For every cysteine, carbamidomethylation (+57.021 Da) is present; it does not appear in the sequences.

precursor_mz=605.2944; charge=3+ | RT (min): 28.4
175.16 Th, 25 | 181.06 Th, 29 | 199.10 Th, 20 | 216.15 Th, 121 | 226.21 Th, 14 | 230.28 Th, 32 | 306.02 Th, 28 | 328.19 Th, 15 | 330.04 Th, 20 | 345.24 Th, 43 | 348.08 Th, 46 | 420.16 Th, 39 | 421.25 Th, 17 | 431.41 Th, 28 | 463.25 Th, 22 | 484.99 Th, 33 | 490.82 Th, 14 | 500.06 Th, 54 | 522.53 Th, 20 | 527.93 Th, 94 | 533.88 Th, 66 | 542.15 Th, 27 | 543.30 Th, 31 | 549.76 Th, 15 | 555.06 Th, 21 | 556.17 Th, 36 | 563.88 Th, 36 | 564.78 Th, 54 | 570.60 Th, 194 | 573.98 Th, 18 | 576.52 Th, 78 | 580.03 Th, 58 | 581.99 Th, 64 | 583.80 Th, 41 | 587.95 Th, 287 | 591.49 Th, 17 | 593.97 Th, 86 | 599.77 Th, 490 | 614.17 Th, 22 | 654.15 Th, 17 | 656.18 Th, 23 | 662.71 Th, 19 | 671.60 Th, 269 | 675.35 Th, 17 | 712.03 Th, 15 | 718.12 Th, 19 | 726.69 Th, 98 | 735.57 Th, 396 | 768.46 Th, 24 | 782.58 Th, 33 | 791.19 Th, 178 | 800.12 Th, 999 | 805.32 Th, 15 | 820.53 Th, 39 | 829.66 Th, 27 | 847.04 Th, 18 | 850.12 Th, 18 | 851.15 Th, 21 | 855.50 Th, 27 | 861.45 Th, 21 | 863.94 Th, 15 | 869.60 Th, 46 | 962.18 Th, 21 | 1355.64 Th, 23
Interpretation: SQEQKSQHWSEQRR - confident
Mods: none
Theoretical neutral mass: 1812.8616 Da
Precursor error: -0.1 ppm
Matched intensity: 65%
Bond coverage: 9 of 13
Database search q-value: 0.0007
Source protein: Myomesin-2 (MYOM2, A0A6J0SPQ0)
Species: Pogona vitticeps
Residues the ladder does not order: K5-S6, W9-E11, Q12-R13
Fragment ions:
y1 175.16
b2 216.15
y3++ 230.28
b3 345.24
y6++ 431.41
y7++ 500.06
y12-H2O+++ 527.93
y12+++ 533.88
y8++ 563.88
y13+++ 576.52
p-H2O+++ 599.77
y10++ 671.60
y11-H2O++ 726.69
y11++ 735.57
y12-H2O++ 791.19
y12++ 800.12
b13++ 820.53
y6 861.45
b11 1355.64

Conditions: Species of origin: Pogona vitticeps. Protease for the digest: trypsin. Measured on Orbitrap Fusion Lumos. Fragments were measured at unit resolution, so match them within 0.5 m/z.